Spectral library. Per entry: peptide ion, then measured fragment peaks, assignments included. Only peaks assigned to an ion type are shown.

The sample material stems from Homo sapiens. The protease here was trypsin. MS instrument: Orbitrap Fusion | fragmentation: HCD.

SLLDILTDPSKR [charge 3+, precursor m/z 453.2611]
929.538   6% [y8+]
816.455   26% [y7+]
703.371   31% [y6+]
602.323   8% [y5+]
487.299   100% [y4+]
470.274   8% [y4-NH3+]
465.277   4% [y8++]
408.735   7% [y7++]
342.201   8% [LLD internal]
244.151   3% [y4++]
229.118   15% [LD internal]
227.176   5% [LL internal]
201.124   44% [b2+]
199.180   8% [LL-CO internal]
183.113   3% [b2-H2O+]
175.118   10% [y1+]
173.129   79% [a2+]
Confidence: 99%

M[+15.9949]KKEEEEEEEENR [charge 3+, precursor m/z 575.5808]
1045.410   12% [y8-H2O+]
934.389   29% [y7+]
920.418   12% [b7+]
916.365   18% [y7-H2O+]
805.337   75% [y6+]
787.323   31% [y6-H2O+]
676.290   100% [y5+]
658.277   22% [y5-H2O+]
547.250   89% [y4+]
516.231   15% [b8-H2O++]
418.205   45% [y3+]
289.161   52% [y2+]
272.135   16% [y2-NH3+]
259.091   18% [EE internal]
258.144   11% [KE internal]
241.082   39% [EE-H2O internal]
175.119   25% [y1+]
Confidence: 99%

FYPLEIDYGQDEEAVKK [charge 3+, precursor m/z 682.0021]
1523.723   13% [y13+]
1395.673   11% [y12+ isotope]
1394.680   11% [y12+]
1281.600   30% [y11+]
1166.564   24% [y10+]
1003.509   36% [y9+]
867.429   18% [y15++]
818.907   6% [y14++]
818.427   20% [y7+]
762.371   10% [y13++]
731.366   12% [PLEIDY internal]
703.393   16% [y6+]
697.848   7% [y12++]
583.789   8% [y10++]
574.359   10% [y5+]
568.299   42% [PLEID internal]
453.270   9% [PLEI internal]
445.314   10% [y4+]
358.161   7% [EID internal]
340.187   46% [PLE internal]
311.140   11% [b2+]
283.144   90% [a2+]
275.207   20% [y2+]
229.118   7% [ID internal]
211.144   32% [PL internal]
183.149   52% [PL-CO internal]
147.112   12% [y1+]
136.076   100% [imm. Y]
130.086   9% [y1-NH3+]
129.103   35% [y1-H2O+]
120.081   91% [imm. F]
Confidence: 99%